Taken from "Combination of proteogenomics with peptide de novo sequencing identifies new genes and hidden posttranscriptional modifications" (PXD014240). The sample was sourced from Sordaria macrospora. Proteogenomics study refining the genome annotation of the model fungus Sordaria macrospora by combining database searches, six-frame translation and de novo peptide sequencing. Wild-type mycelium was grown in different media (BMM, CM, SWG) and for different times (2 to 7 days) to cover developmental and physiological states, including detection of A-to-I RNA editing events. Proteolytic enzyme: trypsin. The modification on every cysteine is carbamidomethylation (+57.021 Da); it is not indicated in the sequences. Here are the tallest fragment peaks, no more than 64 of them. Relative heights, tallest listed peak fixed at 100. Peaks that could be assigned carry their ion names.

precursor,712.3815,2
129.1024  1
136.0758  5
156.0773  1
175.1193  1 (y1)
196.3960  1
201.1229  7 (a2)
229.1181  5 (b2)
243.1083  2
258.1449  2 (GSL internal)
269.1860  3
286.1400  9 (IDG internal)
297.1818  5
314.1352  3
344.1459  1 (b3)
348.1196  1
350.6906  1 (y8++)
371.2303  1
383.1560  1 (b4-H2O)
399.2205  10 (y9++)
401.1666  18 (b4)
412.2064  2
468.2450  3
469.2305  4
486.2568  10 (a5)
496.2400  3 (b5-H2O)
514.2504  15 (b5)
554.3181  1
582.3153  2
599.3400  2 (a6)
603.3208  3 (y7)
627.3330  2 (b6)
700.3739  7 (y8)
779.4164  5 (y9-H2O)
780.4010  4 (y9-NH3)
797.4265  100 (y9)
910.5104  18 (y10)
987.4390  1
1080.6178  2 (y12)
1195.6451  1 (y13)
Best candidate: DIDGLLPPGGGGSLR
Confidence in the match: 0.99
Modified residues: none
Elemental formula: C61H102N18O21
Calculated monoisotopic mass: 1422.7467 Da
Backbone bonds with an ion: 8 of 14
Measured neutral mass: 1422.748 Da